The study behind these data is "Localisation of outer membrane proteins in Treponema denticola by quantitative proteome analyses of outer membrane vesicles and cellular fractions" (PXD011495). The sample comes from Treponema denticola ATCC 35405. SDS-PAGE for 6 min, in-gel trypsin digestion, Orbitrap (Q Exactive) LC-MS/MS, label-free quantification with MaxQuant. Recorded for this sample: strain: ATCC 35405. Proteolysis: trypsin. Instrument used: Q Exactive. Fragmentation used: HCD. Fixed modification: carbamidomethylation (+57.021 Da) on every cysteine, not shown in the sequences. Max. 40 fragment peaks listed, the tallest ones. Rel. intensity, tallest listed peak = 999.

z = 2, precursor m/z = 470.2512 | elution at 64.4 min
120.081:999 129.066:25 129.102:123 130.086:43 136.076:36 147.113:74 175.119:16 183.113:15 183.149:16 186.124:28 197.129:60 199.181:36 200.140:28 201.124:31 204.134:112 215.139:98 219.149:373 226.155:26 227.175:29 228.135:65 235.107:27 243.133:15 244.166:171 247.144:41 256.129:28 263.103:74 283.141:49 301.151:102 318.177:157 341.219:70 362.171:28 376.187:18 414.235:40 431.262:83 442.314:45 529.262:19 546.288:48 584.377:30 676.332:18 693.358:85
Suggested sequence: FVFDINGK 99%
Modified residues: none | Calculated monoisotopic mass: 938.4862 Da | Mass error: +1.8 ppm | Matched intensity: 76% | Protein match: Conserved domain protein (TDE_0752, Q73PP5) | Species: Treponema denticola | Order taken from the database: F1-V2
Fragment assignments: y(1) +K = 147.11, y(2) +G = 204.13, y(3) +N = 318.18, y(4) +I = 431.26, y(5) +D = 546.29, y(6) +F = 693.36, b(2) +FV = 247.14, y(1)-H2O = 129.10, y(1)-NH3 = 130.09, y(2)-H2O = 186.12, y(3)-NH3 = 301.15, y(4)-NH3 = 414.24, y(5)-NH3 = 529.26, y(6)-NH3 = 676.33, a(2) = 219.15, int. IN-CO = 200.14, int. IN = 228.14, int. FD-CO = 235.11, int. FD = 263.10, int. VFD = 362.17, int. FDI = 376.19, immonium F = 120.08